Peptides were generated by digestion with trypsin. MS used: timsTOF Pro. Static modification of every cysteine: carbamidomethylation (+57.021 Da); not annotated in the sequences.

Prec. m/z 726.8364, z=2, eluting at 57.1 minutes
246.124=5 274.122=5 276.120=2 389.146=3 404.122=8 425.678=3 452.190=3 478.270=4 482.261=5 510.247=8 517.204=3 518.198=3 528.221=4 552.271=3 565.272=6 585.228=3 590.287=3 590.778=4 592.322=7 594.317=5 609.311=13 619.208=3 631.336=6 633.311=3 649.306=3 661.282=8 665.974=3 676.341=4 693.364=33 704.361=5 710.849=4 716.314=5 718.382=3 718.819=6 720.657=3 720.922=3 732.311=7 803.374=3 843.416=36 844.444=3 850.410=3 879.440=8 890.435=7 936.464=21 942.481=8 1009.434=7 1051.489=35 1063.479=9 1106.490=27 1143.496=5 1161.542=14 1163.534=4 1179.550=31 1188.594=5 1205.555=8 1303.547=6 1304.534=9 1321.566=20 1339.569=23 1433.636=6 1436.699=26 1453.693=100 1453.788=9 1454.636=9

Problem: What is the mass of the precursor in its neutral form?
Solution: Computed: 1451.658 Da. Method: (m/z − 1.00728) × 2.

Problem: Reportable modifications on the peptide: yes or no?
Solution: No modifications to list.

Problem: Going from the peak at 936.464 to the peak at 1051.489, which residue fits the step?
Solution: Gap: 115.025 | Match: aspartate (D) | Residue mass: 115.027

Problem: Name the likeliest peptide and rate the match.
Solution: LCQDGWTNFGVR (99%)

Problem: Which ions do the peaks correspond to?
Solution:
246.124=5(a2) 274.122=5(b2) 276.120=2(?) 389.146=3(?) 404.122=8(int(CQD)) 425.678=3(?) 452.190=3(?) 478.270=4(y4) 482.261=5(?) 510.247=8(?) 517.204=3(b4) 518.198=3(?) 528.221=4(?) 552.271=3(?) 565.272=6(?) 585.228=3(?) 590.287=3(y10^2) 590.778=4(?) 592.322=7(y5) 594.317=5(?) 609.311=13(?) 619.208=3(?) 631.336=6(?) 633.311=3(?) 649.306=3(?) 661.282=8(y11-H2O^2) 665.974=3(?) 676.341=4(y6-NH3) 693.364=33(y6) 704.361=5(?) 710.849=4(?) 716.314=5(?) 718.382=3(?) 718.819=6(?) 720.657=3(?) 720.922=3(?) 732.311=7(?) 803.374=3(?) 843.416=36(?) 844.444=3(?) 850.410=3(?) 879.440=8(y7) 890.435=7(?) 936.464=21(y8) 942.481=8(?) 1009.434=7(?) 1051.489=35(y9) 1063.479=9(?) 1106.490=27(?) 1143.496=5(?) 1161.542=14(y10-H2O) 1163.534=4(?) 1179.550=31(y10) 1188.594=5(?) 1205.555=8(?) 1303.547=6(?) 1304.534=9(?) 1321.566=20(y11-H2O) 1339.569=23(y11) 1433.636=6(?) 1436.699=26(?) 1453.693=100(?) 1453.788=9(?) 1454.636=9(?)

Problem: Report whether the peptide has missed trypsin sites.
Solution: No.